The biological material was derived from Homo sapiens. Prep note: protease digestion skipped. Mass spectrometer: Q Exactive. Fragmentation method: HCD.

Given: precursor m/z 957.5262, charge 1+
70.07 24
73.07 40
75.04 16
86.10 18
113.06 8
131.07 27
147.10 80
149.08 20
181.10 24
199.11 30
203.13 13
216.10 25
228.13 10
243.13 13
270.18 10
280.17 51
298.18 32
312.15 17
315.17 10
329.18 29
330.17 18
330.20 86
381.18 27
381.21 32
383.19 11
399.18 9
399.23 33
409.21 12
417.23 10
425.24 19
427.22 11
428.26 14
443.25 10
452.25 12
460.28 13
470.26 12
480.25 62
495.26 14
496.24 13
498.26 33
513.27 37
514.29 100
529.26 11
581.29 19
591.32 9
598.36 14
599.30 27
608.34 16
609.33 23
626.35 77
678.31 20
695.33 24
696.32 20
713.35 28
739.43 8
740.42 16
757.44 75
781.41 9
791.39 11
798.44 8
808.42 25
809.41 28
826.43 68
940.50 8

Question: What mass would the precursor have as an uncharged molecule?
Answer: 956.519 Da, the result of (m/z minus 1.00728) times 1.

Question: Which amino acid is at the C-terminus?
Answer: L/I = leucine or isoleucine.

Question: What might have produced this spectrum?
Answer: AEPTVTNIL (almost certain, 99%)

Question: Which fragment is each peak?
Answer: immonium P 70.07; immonium L/I 86.10; int PTV-H2O 280.17; int PTV 298.18; int VTN 315.17; int TNI 329.18; b(4)-H2O 381.18; b(4) 399.18; int EPTV 427.22; y(4)-NH3 443.25; y(4) 460.28; a(5) 470.26; b(5)-H2O 480.25; b(5) 498.26; int PTVTN 513.27; b(6)-H2O 581.29; b(6) 599.30; int PTVTNI 626.35; b(7)-H2O 695.33; b(7)-NH3 696.32; b(7) 713.35; y(7)-H2O 739.43; y(7)-NH3 740.42; y(7) 757.44; a(8) 798.44; b(8)-H2O 808.42; b(8)-NH3 809.41; b(8) 826.43; p-NH3 940.50

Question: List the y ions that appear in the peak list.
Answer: y4 and y7.